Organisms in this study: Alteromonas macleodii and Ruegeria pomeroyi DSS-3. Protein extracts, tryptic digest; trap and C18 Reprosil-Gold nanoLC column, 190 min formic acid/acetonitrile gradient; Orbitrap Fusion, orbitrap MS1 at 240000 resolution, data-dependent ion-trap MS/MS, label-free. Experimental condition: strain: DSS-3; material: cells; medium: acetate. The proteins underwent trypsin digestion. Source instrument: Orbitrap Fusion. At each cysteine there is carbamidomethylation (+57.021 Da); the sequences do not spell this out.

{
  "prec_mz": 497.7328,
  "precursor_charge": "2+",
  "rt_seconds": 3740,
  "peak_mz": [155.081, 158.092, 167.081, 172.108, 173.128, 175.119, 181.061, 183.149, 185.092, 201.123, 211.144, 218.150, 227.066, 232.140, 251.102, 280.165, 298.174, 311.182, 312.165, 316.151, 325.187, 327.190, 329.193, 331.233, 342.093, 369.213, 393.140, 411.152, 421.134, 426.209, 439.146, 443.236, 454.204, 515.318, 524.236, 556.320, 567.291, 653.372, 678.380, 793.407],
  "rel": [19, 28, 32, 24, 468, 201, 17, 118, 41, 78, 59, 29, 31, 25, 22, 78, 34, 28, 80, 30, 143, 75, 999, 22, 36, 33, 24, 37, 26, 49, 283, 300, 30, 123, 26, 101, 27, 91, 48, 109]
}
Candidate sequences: {"[Gln->pyro-Glu]-QDDPLNPGR": 0.99}
Share of listed intensity explained: 68% | Bonds covered: 7 of 8 | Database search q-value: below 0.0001 | Source protein: Uncharacterized protein (SPO2231, Q5LR98) | Position in protein: 143-151 | Order not fixed by the main ion series: Q1-D2
Labelled peaks: 175.119 = y1; 232.140 = y2; 329.193 = y3; 443.236 = y4; 556.320 = y5; 653.372 = y6; 327.190 = y6²⁺; 227.066 = b2; 342.093 = b3; 439.146 = b4; 158.092 = y1-NH3; 311.182 = y3-H2O; 312.165 = y3-NH3; 426.209 = y4-NH3; 421.134 = b4-H2O; 411.152 = a4; 155.081 = int(PG); 183.149 = int(PL-CO); 211.144 = int(PL); 325.187 = int(PLN)
Probable second peptide in the scan: TVDYPSLAK/2 at m/z 497.27, with 201.123 = b2; 218.150 = y2; 316.151 = b3; 331.233 = y3; 515.318 = y5; 678.380 = y6; 793.407 = y7